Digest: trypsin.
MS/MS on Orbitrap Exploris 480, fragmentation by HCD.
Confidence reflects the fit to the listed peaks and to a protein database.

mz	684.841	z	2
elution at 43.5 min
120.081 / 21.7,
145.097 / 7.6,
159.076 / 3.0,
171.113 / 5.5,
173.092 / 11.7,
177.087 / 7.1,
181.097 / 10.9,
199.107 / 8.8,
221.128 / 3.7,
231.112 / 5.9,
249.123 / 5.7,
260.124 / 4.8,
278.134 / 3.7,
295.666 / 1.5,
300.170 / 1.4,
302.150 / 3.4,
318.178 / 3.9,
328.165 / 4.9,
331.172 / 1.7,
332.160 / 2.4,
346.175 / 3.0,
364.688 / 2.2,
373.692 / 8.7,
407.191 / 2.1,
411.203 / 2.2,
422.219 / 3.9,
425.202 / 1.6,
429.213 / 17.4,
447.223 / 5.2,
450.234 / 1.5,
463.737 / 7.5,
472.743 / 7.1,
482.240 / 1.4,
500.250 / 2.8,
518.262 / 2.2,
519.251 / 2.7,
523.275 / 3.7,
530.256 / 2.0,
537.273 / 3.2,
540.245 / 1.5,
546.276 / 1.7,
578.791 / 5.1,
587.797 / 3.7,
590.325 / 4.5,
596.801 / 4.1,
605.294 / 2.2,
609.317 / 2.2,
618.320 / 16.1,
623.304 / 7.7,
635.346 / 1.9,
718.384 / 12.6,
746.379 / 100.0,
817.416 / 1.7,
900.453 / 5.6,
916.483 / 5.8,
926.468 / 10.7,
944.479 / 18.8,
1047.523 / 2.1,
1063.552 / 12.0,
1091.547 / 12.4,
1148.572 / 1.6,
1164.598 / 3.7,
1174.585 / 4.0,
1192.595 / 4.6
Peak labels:
- 177.087: y2 +AS
- 278.134: y3 +T
- 425.202: y4 +F
- 623.304: y6 +PT
- 331.172: b3 +SSR
- 519.251: b5 +TS
- 618.320: b6 +V
- 746.379: b7 +Q
- 373.692: b7++
- 422.219: b8++ +P
- 944.479: b9 +T
- 472.743: b9++
- 1091.547: b10 +F
- 546.276: b10++
- 1192.595: b11 +T
- 596.801: b11++
- 159.076: y2-H2O
- 260.124: y3-H2O
- 407.191: y4-H2O
- 605.294: y6-H2O
- 364.688: b7-H2O++
- 926.468: b9-H2O
- 463.737: b9-H2O++
- 537.273: b10-H2O++
- 1174.585: b11-H2O
- 587.797: b11-H2O++
- 590.325: a6
- 718.384: a7
- 916.483: a9
- 1063.552: a10
- 1164.598: a11
- 145.097: internal-TA-CO
- 171.113: internal-PT-CO
- 173.092: internal-TA
- 181.097: internal-PT-H2O
- 199.107: internal-PT
- 221.128: internal-TF-CO
- 231.112: internal-TF-H2O
- 249.123: internal-TF
- 328.165: internal-PTF-H2O
- 346.175: internal-PTF
- 447.223: internal-PTFT
- 518.262: internal-PTFTA
- 120.081: imm(F)
Sequences that fit:
1) SSRTSVQPTFTAS | very high, 99%
Modified residues: none
Chemical formula: C57H93N17O22
Calculated mass: 1367.6681 Da
Intensity explained: 85%
Cleavages seen: 8 of 12
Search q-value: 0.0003
Measured neutral mass: 1367.667 Da
Termini: one end was not made by the enzyme
Order taken from the database: S1-R3, T4-S5, A12-S13